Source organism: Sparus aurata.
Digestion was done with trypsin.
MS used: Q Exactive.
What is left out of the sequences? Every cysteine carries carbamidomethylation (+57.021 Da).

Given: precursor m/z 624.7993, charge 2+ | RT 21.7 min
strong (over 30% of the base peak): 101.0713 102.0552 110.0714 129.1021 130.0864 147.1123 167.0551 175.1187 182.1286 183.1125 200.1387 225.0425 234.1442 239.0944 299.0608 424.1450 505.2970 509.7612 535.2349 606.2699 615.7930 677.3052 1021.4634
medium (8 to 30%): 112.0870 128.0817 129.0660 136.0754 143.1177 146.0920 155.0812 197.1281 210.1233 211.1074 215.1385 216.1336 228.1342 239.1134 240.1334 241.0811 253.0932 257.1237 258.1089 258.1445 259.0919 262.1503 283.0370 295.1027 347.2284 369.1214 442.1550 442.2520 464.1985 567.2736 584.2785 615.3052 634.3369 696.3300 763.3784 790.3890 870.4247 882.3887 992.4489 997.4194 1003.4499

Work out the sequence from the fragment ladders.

The precursor at m/z 624.7993, charge 2+, has a neutral mass of 1247.584 Da.

The y-ion series, read from the C-terminus, with a start of 19.018 (water plus a proton):
y1 147.1123: +128.0945 = K
y2 234.1442: +87.0319 = S
y3 347.2284: +113.0842 = L/I
y5 505.2970: +158.0686 = a gap that fits A + S, or G + T (order open)
y6 634.3369: +129.0399 = E
y7 763.3784: +129.0415 = E
y9 1021.4634: +258.0850 = perhaps E + E
From the last y ion to the intact peptide (MH+): 227.13 = a gap that fits A + R, or L/I + N, or Q + V (order open)

These steps get as far as <227.13><258.0850>EE<158.0686>LSK, leaving the gaps open. Leu and Ile weigh the same, so both are written L.

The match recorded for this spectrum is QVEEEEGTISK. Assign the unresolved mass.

227.13 Da is QV, whose residues add up to 227.127.
258.0850 Da is EE, whose residues add up to 258.085.
158.0686 Da is GT, whose residues add up to 158.069.
The whole peptide comes to 1247.588 Da, against 1247.584 measured.

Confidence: 99%
Peak labels:
101.0713 a1
102.0552 Imm-E
129.1021 y1-H2O
130.0864 y1-NH3
147.1123 y1
200.1387 a2
210.1233 b2-H2O
211.1074 b2-NH3
216.1336 y2-H2O
228.1342 b2
234.1442 y2
347.2284 y3
505.2970 y5
615.7930 precursor-H2O++
634.3369 y6
763.3784 y7
1003.4499 y9-H2O
1021.4634 y9